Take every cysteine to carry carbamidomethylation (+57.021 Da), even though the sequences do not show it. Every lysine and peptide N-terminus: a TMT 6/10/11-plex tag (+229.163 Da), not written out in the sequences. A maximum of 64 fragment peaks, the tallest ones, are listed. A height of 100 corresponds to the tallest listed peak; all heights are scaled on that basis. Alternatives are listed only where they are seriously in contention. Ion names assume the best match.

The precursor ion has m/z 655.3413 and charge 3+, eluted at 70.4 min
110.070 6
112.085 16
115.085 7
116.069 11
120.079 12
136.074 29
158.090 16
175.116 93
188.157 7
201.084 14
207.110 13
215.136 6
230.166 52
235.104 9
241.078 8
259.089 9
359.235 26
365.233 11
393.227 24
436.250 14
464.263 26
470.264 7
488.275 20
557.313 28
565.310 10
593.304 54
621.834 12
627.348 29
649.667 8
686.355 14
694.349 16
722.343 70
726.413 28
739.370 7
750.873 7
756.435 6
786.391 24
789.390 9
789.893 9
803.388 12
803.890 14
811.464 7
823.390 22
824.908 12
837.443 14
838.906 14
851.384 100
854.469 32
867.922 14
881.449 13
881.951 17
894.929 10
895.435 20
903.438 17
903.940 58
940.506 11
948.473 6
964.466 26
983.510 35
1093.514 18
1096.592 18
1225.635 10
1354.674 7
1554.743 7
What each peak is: b5 at 851.384; y1 at 175.116; b4 at 722.343; b3 at 593.304; intact tag at 230.166; y8-NH3 at 983.510; y7-NH3 at 854.469; y5-NH3 at 627.348; Imm-Y at 136.074; y6-NH3 at 726.413; y9++ at 557.313; b6 at 964.466; b2 at 464.263; y3 at 359.235; y13++ at 786.391; b1 at 393.227; a5 at 823.390; y4 at 488.275; y9-NH3 at 1096.592; b7 at 1093.514; y1-NH3 at 158.090; Imm-R-NH3 at 112.085; a4 at 694.349; y7++ at 436.250; b11++ isotope at 803.890; b12++ at 838.906; y11++ at 686.355; internal AE at 201.084; b11++ at 803.388; y10++ at 621.834; a1 at 365.233; a3 at 565.310; y10-NH3 at 1225.635; internal EE at 259.089; internal EE-H2O at 241.078; parent-NH3+++ at 649.667; y13-NH3 at 1554.743; y12++ at 750.873; y11-NH3 at 1354.674; y4-H2O at 470.264
Leading candidate: YAEEELEQVREALR [near certain]
PTMs: only the fixed ones
Chemical formula: C82[13C]4H139N22[15N]O29
Error: -9.8 ppm
Cleavages seen: 11 of 13
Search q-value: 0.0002
Protein: Stromal interaction molecule 1 (Stim1, P70302)

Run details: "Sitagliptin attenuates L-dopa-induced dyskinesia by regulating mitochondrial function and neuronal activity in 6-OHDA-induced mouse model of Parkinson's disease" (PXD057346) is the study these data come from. The biological material was derived from Mus musculus. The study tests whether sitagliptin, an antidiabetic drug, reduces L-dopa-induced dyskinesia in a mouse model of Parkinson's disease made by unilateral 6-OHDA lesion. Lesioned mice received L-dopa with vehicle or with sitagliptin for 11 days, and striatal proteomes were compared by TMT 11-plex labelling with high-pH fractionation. Experimental condition: run type: fraction series; material: striatum; mixed conditions: vehicle + L-dopa and sitagliptin + L-dopa; fraction: fraction 05. Digestion enzyme: trypsin. Acquisition: HCD on Orbitrap Exploris 240.